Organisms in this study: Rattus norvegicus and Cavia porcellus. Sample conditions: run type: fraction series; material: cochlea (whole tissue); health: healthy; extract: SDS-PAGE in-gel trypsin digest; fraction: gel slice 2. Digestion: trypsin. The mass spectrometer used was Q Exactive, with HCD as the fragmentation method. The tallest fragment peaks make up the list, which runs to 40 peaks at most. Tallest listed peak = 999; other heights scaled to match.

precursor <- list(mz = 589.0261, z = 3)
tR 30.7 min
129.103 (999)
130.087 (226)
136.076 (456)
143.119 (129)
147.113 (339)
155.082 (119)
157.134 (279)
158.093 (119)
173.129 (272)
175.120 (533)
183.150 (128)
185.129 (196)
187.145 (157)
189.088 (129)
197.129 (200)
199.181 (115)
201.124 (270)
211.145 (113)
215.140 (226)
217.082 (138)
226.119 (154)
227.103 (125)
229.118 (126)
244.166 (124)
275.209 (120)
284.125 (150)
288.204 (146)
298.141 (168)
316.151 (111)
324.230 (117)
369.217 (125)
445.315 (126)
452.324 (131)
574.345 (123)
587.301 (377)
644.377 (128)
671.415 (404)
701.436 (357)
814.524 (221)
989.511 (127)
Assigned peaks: 147.113 y1, 275.209 y2, 445.315 y4, 671.415 y6, 217.082 b2, 316.151 b3, 129.103 y1-H2O, 130.087 y1-NH3, 298.141 b3-H2O, 189.088 a2, 284.125 internal-PEG, 324.230 internal-PLL, 452.324 internal-KPLL
Candidate sequences:
1) DTVVKPLLVEPEGIKK (fairly high, 90%)
Calculated monoisotopic mass: 1764.0397 Da
Error: +9.5 ppm
Intensity explained: 37%
Backbone bonds with an ion: 6 of 15
Precursor neutral mass: 1764.056 Da
Order not fixed by the main ion series: D1-T2, V4-E10, P11-E12, G13-I14